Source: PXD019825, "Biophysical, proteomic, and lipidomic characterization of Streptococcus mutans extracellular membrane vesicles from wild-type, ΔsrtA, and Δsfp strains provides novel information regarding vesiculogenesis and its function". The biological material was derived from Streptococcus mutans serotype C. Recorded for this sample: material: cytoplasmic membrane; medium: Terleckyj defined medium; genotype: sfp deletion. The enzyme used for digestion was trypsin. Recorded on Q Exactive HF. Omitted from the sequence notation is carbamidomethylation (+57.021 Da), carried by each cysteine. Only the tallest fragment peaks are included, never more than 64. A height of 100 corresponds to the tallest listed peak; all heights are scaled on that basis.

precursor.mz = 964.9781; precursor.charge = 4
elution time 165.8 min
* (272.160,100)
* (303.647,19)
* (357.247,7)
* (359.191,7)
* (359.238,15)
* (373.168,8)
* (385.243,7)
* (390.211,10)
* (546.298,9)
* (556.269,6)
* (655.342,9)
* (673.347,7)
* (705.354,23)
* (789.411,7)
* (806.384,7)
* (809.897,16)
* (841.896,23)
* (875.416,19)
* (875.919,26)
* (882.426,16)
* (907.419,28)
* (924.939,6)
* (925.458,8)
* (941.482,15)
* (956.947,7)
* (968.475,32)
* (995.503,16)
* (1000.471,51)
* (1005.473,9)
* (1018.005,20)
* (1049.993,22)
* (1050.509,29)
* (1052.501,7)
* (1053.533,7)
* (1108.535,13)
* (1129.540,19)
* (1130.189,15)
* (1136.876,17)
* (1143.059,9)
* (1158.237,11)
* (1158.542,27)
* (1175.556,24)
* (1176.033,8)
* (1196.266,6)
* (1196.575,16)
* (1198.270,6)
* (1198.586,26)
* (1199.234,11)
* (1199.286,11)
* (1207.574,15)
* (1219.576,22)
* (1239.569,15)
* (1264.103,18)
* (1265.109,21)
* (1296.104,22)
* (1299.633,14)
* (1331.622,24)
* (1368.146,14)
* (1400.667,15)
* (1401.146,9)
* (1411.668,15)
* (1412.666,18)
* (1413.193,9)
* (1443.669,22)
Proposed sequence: TVALSGLDTLSHALESYVSVMASDFTRPWSM(+15.99)EAIR (prob. 90%)
Chemical formula: C169H266N44O55S2 | Calculated mass: 3855.8812 Da | Mass error: +0.6 ppm | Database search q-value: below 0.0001 | From protein: Aldehyde-alcohol dehydrogenase (adhE, A0AAX1K2M4) | Organism: Streptococcus mutans | Precursor neutral mass: 3855.883 Da | Order taken from the database: T1-V2, S5-L10, S11-H12, E15-Y17, S23-D24, F25-R27, P28-E32, A33-R35
Labelled peaks: 272.160 = b3; 357.247 = a4; 359.238 = y3; 373.168 = int. SGLD; 385.243 = b4; 673.347 = y11-CH4SO++; 705.354 = y11++; 789.411 = b16-H2O++; 806.384 = y13++; 809.897 = y14-CH4SO++; 841.896 = y14++; 875.416 = y15-CH4SO++; 875.919 = y15-CH4SO++ isotope; 907.419 = y15++; 941.482 = y8-CH4SO; 956.947 = y16++; 1000.471 = y17++; 1005.473 = y8; 1018.005 = y18-CH4SO++; 1049.993 = y18++; 1158.237 = y31+++; 1207.574 = y21-CH4SO++; 1219.576 = y33+++; 1239.569 = y21++; 1296.104 = y22++; 1299.633 = y23-CH4SO++; 1331.622 = y23++; 1411.668 = y25-CH4SO++; 1443.669 = y25++
Probable second peptide in the scan: AVAGEAGVPFFSISGSDFVEMFVGVGASR (3+), giving 390.211 = y4; 546.298 = y6; 556.269 = b7; 655.342 = b8